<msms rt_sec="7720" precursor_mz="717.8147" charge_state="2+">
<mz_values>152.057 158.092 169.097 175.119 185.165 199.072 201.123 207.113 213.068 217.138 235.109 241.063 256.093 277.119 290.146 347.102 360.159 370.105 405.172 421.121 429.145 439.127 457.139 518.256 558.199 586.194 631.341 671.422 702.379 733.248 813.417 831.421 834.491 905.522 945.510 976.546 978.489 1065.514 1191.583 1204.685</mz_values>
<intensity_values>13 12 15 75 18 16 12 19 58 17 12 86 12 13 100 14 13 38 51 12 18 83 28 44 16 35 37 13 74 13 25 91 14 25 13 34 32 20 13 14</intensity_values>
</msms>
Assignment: C(pyrocam)PESFEALIDDR [0.75]; another sequence or form [0.25]
Precursor neutral mass: 1433.615 Da
Peaks accounted for: 158.092 y1-NH3, 175.119 y1, 207.113 internal SF-CO, 213.068 a2, 235.109 internal SF, 241.063 b2, 277.119 internal FE, 290.146 y2, 370.105 b3, 405.172 y3, 429.145 a4, 439.127 b4-H2O, 457.139 b4, 518.256 y4, 586.194 b5-H2O, 631.341 y5, 702.379 y6, 733.248 b6, 813.417 y7-H2O, 831.421 y7, 978.489 y8, 1065.514 y9

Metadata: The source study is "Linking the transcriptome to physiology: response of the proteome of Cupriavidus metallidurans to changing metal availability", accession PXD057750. Source organism: Cupriavidus metallidurans CH34. Conditions of this sample: medium: Tris-buffered mineral salt medium with sodium gluconate. Protein digestion was performed with trypsin. Fragmentation: HCD; instrument: Orbitrap Exploris 480.